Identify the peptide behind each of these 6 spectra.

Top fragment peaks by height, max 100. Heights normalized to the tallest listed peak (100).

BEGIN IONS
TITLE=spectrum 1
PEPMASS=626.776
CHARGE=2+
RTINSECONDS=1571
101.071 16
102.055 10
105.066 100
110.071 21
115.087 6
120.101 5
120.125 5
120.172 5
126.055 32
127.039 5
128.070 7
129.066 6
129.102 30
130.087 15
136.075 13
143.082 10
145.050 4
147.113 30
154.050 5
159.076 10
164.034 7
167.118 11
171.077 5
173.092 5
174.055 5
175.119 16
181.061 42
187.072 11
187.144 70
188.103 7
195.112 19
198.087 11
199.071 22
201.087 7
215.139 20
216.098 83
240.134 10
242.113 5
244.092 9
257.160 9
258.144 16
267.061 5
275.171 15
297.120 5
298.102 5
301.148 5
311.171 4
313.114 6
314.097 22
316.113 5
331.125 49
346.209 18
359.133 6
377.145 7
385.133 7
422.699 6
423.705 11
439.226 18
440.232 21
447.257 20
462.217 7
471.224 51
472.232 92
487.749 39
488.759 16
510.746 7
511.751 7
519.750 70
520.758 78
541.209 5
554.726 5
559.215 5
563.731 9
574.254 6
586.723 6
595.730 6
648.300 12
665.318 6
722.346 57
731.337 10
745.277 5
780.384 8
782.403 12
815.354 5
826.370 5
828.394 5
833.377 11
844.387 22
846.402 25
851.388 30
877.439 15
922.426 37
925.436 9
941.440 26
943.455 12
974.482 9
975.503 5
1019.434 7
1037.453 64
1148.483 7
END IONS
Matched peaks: b2 (216.098), y9 (1037.453), y6 (722.346), b3 (331.125), y8 (922.426), y1 (147.113), y1-H2O (129.102), y7 (851.388), b3-NH3 (314.097), b2-NH3 (199.071), y4 (447.257), y3 (346.209), imm. Q (101.071), y2-NH3 (258.144), y2 (275.171), y1-NH3 (130.087), y5-NH3 (648.300), b2-H2O (198.087), y7-H2O (833.377), imm. E (102.055), y2-H2O (257.160), y9-H2O (1019.434), a2 (188.103), GW(+31.99)T internal (377.145), y10-NH3 (1148.483), b4-NH3 (385.133), GW(+31.99)T-H2O internal (359.133), b3-H2O (313.114), y10-H2O 2+ (574.254), DAE internal (316.113), DAE-H2O internal (298.102), TAQ internal (301.148)
Candidates, best first: {"SQDAEGW(+31.99)TAQK": "90%"}
Monoisotopic mass: 1251.5368 Da | Bond coverage: 8 of 10

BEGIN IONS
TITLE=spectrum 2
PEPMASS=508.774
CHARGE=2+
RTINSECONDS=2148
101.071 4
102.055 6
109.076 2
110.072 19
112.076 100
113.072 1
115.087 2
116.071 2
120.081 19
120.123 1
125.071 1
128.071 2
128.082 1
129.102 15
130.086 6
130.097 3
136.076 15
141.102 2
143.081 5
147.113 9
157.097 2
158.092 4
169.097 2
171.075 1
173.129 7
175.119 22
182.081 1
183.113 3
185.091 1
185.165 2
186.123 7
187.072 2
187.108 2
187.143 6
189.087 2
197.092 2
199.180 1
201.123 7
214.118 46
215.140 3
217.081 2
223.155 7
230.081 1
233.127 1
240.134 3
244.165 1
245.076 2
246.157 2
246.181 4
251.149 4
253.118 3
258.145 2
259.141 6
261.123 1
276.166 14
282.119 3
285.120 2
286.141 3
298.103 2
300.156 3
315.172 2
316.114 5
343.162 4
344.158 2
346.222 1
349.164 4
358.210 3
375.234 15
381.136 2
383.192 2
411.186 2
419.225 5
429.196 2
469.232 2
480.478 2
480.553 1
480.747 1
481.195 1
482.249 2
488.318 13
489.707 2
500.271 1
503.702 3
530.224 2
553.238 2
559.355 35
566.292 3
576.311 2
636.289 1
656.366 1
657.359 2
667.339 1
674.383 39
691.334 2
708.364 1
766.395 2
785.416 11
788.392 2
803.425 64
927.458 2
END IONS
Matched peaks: y7 (803.425), b2 (214.118), y6 (674.383), y5 (559.355), y1 (175.119), y3 (375.234), y2 (276.166), y4 (488.318), y7-H2O (785.416), a2 (186.123), VT-CO internal (173.129), VT internal (201.123), y2-NH3 (259.141), imm. E (102.055), EDA internal (316.114), b3 (343.162), y1-NH3 (158.092), y3-NH3 (358.210), DAL internal (300.156), K(+27.99)E internal (286.141), VT-H2O internal (183.113), EDAL internal (429.196), b2-NH3 (197.092), K(+27.99)E-CO internal (258.145), EDA-H2O internal (298.103), ED-CO internal (217.081), ED internal (245.076), y6-NH3 (657.359), DA internal (187.072), y6-H2O (656.366)
Candidates, best first: {"GK(+27.99)EDALVTR": "85%", "(+27.99)-GKEDALVTR": "5%"}
Monoisotopic mass: 1015.5298 Da | Bond coverage: 7 of 8

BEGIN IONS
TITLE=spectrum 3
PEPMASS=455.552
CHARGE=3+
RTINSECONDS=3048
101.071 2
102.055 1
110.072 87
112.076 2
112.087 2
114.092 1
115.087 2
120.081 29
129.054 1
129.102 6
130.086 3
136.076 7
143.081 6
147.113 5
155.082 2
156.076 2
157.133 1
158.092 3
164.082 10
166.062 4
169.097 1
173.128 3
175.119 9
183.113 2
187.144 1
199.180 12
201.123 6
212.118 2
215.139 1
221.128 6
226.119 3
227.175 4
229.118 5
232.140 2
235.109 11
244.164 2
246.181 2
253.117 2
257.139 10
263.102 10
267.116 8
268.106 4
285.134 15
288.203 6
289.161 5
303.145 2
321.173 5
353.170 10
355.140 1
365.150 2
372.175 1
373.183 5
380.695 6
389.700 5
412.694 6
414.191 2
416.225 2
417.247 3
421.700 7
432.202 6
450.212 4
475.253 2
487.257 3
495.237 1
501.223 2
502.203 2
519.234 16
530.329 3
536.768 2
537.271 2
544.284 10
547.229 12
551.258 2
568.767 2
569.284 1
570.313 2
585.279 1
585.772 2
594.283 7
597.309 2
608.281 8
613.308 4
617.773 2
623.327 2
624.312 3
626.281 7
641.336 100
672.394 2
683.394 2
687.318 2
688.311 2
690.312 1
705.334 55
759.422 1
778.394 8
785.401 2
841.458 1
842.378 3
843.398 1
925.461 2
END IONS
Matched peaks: y7-CH4SO (641.336), imm. H (110.072), y7 (705.334), imm. F (120.081), N(+0.98)FFH internal (547.229), y6-CH4SO (544.284), y7 2+ (353.170), y1 (175.119), y6 (608.281), y8-CH4SO (778.394), y11-CH4SO 2+ (594.283), y8 2+ (421.700), y11 2+ (626.281), a2 (201.123), y8-H2O 2+ (412.694), FFH internal (432.202), y8-CH4SO 2+ (389.700), b2 (229.118), y7-CH4SO 2+ (321.173), y5-CH4SO (487.257), y1-NH3 (158.092), PGA internal (226.119), y10 2+ (568.767), y5 (551.258), y11-NH3 2+ (617.773), y2 (232.140), y7-NH3 (688.311), y10-CH4SO 2+ isotope (537.271), y9-CH4SO (925.461), y10-CH4SO 2+ (536.768), imm. R-NH3 (112.087), y7-H2O (687.318), y4-CH4SO (416.225), y9 2+ (495.237)
Candidates, best first: {"IN(+0.98)FFHPGATM(+15.99)GR": "98%"}
Monoisotopic mass: 1363.6343 Da | Bond coverage: 9 of 11

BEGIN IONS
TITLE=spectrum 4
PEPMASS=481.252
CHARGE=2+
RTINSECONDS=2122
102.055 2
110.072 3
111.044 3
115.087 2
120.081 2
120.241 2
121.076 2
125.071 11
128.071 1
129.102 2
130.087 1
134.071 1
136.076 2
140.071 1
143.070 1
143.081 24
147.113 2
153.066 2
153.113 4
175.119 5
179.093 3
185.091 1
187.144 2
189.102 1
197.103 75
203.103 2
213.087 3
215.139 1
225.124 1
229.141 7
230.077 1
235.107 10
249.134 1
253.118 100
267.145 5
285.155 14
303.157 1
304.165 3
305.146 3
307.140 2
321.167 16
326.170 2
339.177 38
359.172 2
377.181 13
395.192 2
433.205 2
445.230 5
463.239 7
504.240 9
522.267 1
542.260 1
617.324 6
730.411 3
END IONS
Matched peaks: y4 (504.240), y5 (617.324), y1 (175.119), y2 (304.165), y6 (730.411), b2-H2O (213.087), a2 (203.103), b3-H2O (326.170), y3 (433.205), a1 (102.055)
Candidates, best first: {"ETLLAEER selected as M+1": "90%"}
Monoisotopic mass: 959.4924 Da | Bond coverage: 6 of 7

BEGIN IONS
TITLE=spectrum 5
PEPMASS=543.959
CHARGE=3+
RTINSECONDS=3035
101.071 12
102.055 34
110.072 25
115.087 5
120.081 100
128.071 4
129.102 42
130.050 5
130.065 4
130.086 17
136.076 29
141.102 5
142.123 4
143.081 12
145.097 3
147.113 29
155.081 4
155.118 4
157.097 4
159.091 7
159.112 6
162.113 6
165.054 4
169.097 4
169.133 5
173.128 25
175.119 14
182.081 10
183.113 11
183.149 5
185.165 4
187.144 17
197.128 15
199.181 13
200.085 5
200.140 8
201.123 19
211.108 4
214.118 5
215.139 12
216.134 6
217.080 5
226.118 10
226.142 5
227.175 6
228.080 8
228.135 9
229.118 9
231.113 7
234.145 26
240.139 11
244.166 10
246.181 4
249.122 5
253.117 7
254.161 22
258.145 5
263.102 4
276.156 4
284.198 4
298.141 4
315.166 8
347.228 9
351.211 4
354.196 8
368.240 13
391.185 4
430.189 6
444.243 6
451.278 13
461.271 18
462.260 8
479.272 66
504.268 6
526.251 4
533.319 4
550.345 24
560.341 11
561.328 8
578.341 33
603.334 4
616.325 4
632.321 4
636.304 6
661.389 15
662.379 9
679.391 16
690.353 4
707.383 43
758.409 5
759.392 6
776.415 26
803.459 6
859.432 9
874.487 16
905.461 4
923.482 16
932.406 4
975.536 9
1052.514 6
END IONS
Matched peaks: imm. F (120.081), b4 (479.272), b6 (707.383), y1-H2O (129.102), imm. E (102.055), b5 (578.341), y1 (147.113), y7 (776.415), y2 (234.145), TV-CO internal (173.128), a5 (550.345), b2 (254.161), TV internal (201.123), y4 (461.271), y1-NH3 (130.086), a6 (679.391), y8 (923.482), y6 (661.389), a4 (451.278), imm. Q (101.071), TV-H2O internal (183.113), y5 (560.341), b4 2+ (240.139), PQ internal (226.118), VE internal (229.118), QV internal (228.135), y3 (347.228), b6 2+ (354.196), QV-CO internal (200.140), TVN internal (315.166), y4-NH3 (444.243), y7-NH3 (759.392), y2-H2O (216.134), VN internal (214.118), y7-H2O (758.409), N(+0.98)T internal (217.080), FN(+0.98) internal (263.102), VE-H2O internal (211.108), b6-NH3 (690.353), b3 (351.211)
Candidates, best first: {"RPPQVEFN(+0.98)TVNLSK": "98%"}
Monoisotopic mass: 1628.8522 Da | Bond coverage: 12 of 13

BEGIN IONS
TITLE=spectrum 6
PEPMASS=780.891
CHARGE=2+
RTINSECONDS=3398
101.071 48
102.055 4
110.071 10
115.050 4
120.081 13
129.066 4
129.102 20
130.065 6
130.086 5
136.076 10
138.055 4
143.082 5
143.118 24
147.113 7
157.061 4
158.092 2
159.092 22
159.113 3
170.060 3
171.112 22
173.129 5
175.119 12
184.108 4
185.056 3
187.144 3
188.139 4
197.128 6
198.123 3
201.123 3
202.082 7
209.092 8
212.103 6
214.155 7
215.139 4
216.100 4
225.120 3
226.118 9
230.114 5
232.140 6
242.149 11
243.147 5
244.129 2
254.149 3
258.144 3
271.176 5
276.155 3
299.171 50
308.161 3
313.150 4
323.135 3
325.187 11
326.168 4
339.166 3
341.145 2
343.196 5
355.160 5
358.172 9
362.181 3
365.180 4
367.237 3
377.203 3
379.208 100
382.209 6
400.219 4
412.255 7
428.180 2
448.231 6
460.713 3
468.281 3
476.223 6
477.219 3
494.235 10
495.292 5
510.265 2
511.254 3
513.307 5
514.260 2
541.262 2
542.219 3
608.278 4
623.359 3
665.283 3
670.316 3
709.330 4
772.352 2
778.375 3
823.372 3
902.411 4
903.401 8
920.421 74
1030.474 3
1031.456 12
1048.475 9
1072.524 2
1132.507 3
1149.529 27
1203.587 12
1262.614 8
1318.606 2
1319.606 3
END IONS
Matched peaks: y3 (379.208), y8 (920.421), b3 (299.171), imm. Q (101.071), y10 (1149.529), a2 (143.118), b2 (171.112), imm. F (120.081), y1 (175.119), y9-NH3 (1031.456), QLT-H2O internal (325.187), LQ internal (242.149), y4 (494.235), y9 (1048.475), QP internal (226.118), y11 (1262.614), y8-NH3 (903.401), LQ-CO internal (214.155), b4 (412.255), y4-H2O (476.223), LT-H2O internal (197.128), PN internal (212.103), y2 (232.140), b5 (513.307), QLT internal (343.196), TQ internal (230.114), b5-H2O (495.292), a3 (271.176), LT internal (215.139), PN-CO internal (184.108), y8-H2O (902.411), NT internal (216.100), y6 (709.330), PNT internal (313.150), y5 (608.278), y8 2+ (460.713), y9-H2O (1030.474), y7 (823.372), y3-NH3 (362.181), y10-NH3 (1132.507), QP-CO internal (198.123), PNTNN(+0.98) internal (542.219), LT-CO internal (187.144), y1-NH3 (158.092)
Candidates, best first: {"GLQLTQPNTNN(+0.98)FGR": "98%"}
Monoisotopic mass: 1559.7692 Da | Bond coverage: 12 of 13

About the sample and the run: The biological source of the sample is Drosophila melanogaster. Proteolytic enzyme: trypsin. MS/MS on Q Exactive, fragmentation by HCD.